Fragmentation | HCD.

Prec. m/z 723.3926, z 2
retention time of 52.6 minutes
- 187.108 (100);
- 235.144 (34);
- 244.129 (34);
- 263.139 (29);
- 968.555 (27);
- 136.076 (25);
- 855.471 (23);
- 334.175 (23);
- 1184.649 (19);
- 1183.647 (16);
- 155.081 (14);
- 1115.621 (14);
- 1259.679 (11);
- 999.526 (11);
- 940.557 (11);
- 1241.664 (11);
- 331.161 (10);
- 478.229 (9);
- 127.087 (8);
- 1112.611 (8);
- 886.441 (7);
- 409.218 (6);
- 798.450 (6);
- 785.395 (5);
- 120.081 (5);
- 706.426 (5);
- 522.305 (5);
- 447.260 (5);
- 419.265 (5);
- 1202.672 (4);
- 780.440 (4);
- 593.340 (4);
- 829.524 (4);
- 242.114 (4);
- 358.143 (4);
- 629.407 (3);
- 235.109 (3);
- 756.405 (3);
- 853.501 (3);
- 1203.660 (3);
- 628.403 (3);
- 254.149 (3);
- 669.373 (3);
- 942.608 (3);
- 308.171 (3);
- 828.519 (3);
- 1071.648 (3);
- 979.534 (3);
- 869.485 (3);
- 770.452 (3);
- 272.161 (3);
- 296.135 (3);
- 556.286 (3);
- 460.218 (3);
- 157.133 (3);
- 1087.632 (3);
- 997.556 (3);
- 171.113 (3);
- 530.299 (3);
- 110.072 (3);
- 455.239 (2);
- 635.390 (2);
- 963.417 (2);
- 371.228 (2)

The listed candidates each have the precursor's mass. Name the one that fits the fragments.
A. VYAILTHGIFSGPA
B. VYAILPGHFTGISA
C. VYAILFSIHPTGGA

Option A. Count the b and y ions that match: 17 for A, 7 for B and 7 for C.

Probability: 0.99
Ions assigned: 110.072 -> imm(H), 120.081 -> imm(F), 127.087 -> internal GP-CO, 136.076 -> imm(Y), 155.081 -> internal GP, 171.113 -> internal GI, 187.108 -> y2, 235.109 -> internal YA, 235.144 -> a2, 242.114 -> internal SGP, 244.129 -> y3, 263.139 -> b2, 296.135 -> internal THG, 308.171 -> internal HGI, 331.161 -> y4, 334.175 -> b3, 409.218 -> internal LTHG, 419.265 -> a4, 447.260 -> b4, 455.239 -> internal HGIF, 460.218 -> y5-H2O, 478.229 -> y5, 770.452 -> a7, 780.440 -> b7-H2O, 785.395 -> y8, 798.450 -> b7, 855.471 -> b8, 886.441 -> y9, 940.557 -> a9, 968.555 -> b9, 999.526 -> y10, 1087.632 -> a10, 1112.611 -> y11, 1115.621 -> b10, 1183.647 -> y12, 1184.649 -> b11-H2O, 1241.664 -> b12-H2O, 1259.679 -> b12